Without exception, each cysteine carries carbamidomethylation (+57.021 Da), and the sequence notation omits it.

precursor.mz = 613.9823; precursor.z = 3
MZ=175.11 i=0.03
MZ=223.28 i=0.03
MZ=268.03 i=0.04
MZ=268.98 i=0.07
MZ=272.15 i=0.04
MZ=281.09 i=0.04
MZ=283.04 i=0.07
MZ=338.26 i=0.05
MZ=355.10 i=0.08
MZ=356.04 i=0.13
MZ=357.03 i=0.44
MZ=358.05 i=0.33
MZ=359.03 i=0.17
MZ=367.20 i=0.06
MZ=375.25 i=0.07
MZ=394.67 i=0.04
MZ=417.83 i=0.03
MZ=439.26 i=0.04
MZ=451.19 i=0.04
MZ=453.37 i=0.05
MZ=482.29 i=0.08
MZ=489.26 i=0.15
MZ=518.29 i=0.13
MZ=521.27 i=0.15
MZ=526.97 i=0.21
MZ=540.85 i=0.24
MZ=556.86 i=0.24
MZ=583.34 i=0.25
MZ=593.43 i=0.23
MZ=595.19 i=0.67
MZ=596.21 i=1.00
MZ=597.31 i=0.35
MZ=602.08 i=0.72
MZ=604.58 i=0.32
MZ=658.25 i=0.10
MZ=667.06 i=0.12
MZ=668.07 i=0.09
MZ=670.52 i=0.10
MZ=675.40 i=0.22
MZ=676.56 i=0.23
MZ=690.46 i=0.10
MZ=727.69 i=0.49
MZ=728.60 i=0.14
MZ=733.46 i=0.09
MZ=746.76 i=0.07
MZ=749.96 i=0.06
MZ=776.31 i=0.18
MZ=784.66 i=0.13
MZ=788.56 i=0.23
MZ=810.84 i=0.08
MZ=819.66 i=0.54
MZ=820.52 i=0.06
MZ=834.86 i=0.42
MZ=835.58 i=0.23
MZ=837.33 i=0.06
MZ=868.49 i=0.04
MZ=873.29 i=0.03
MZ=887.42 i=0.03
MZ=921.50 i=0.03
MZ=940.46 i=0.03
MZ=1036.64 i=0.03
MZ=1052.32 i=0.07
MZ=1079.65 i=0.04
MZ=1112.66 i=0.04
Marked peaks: y3 at 375.25, y4 at 489.26, y5 at 675.40, y5^2 at 338.26, y6 at 788.56, y13^2 at 776.31, y14^2 at 819.66, b10^2 at 526.97, b11^2 at 583.34, b12^2 at 676.56, b13^2 at 733.46, b3-H2O at 272.15, b9-H2O at 921.50
Proposed peptides: {"DSSGDLNHLLLWNSIR": 0.99}
Chemical formula: C80H126N24O26; Precursor mass error: -1.3 ppm; Bonds covered: 6 of 15; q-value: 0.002; Residues the ladder does not order: D1-S2, G4-L10, S14-R16

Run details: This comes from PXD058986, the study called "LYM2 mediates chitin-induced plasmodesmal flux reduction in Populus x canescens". The sample was obtained from Populus tremula x Populus alba. Conditions of this sample: strain: INRA 717-1B4; material: leaf; extract: chitin bead affinity pull-down, SDS-PAGE gel slice in-gel tryptic digest. The proteins were cleaved with trypsin. These spectra were measured on LTQ Orbitrap Velos. MS2 resolution: low (0.5 m/z tolerance).